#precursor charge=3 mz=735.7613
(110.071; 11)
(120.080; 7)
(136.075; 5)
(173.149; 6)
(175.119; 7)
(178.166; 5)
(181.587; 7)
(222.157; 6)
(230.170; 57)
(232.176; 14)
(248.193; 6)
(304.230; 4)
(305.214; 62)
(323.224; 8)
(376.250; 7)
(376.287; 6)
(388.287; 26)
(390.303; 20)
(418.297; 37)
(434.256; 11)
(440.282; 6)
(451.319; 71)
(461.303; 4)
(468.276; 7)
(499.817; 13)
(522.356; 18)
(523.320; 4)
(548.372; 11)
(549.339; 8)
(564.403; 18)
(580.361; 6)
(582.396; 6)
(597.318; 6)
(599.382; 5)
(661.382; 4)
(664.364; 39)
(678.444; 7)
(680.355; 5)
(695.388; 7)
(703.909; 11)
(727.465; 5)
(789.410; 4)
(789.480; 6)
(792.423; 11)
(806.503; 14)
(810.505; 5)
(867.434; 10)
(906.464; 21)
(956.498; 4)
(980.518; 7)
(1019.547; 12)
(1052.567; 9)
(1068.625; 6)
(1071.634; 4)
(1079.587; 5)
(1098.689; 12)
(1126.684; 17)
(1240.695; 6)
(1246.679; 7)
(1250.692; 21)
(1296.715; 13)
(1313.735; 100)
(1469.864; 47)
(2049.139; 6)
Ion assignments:
y(1) +K[+304.2071]: 451.32
y(2) +E: 580.36
y(3) +D: 695.39
y(5) +GD: 867.43
y(6) +L: 980.52
y(7) +V: 1079.59
b(3)++ +[+304.2071]-K[+304.2071]FN: 499.82
b(4) +Q: 1126.68
a(4): 1098.69
imm. F: 120.08
intact tag: 305.21
Suggested sequence: [+304.2071]-K[+304.2071]FNQVLGDDEK[+304.2071] (very high, 99%)
Formula: C80[13C]21H164N18[15N]6O29 | Monoisotopic mass: 2204.2623 Da | Mass error: -0.1 ppm | Share of listed intensity explained: 24% | Cleavages seen: 7 of 10 | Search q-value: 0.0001 | From protein: Sister chromatid cohesion protein PDS5 homolog A (Pds5a, Q6A026) | Organism: Mus musculus | Precursor neutral mass: 2204.262 Da | Order not fixed by the main ion series: K1-N3, G7-D8
Probably mixed in: [+304.2071]-LMDQNLK[+304.2071] (2+), giving b(2) 549.34, y(2) 564.40, b(3) 664.36, y(3) 678.44, b(4) 792.42, y(4) 806.50, b(5) 906.46, b(6) 1019.55, y(6) 1052.57

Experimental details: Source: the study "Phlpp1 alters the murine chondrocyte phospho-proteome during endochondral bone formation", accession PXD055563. Species sampled: Mus musculus. Conditions of this sample: material: chondrocytes; extract: total protein (unenriched); fraction: 11. Proteins were proteolysed with trypsin. Note that the instrument was Orbitrap Fusion Lumos.